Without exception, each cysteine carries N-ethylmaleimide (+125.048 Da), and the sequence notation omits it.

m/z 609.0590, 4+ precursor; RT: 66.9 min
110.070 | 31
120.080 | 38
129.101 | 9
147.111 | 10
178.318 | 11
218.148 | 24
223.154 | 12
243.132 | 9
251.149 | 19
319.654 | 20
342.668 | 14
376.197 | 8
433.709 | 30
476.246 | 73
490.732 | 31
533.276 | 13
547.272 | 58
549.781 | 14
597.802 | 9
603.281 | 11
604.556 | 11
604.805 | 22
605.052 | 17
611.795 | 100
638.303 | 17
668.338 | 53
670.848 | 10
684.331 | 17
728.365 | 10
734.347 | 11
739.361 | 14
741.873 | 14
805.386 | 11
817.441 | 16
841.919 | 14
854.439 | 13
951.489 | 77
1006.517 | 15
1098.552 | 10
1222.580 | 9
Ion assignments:
147.111 → y1
218.148 → y2
547.272 → y5
684.331 → y6
342.668 → y6++
854.439 → y8
951.489 → y9
476.246 → y9++
1098.552 → y10
549.781 → y10++
670.848 → y12++
841.919 → y15++
728.365 → y19+++
251.149 → b2
638.303 → b5
319.654 → b5++
376.197 → b6++
433.709 → b7++
490.732 → b8++
1222.580 → b10
611.795 → b10++
668.338 → b11++
741.873 → b12++
739.361 → b19+++
129.101 → y1-H2O
597.802 → y11-NH3++
603.281 → b10-NH3++
223.154 → a2
604.556 → p-H2O++++
604.805 → p-NH3++++
243.132 → int. LE
110.070 → imm H
120.080 → imm F
605.052 → p-NH3++++ 13C
Top candidate: HLYSHIDNLELFPGLHAEEAK (confidence 99%)
Modifications: none
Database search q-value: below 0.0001

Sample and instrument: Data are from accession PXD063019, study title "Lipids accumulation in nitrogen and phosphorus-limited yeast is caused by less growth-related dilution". Organisms in this study: Yarrowia lipolytica and Rhodotorula toruloides. Conditions of this sample: strain: IFO0880; material: cells; method: label-free data-dependent acquisition, Orbitrap Fusion Lumos. Enzyme used for proteolysis: trypsin. Frag. method: HCD.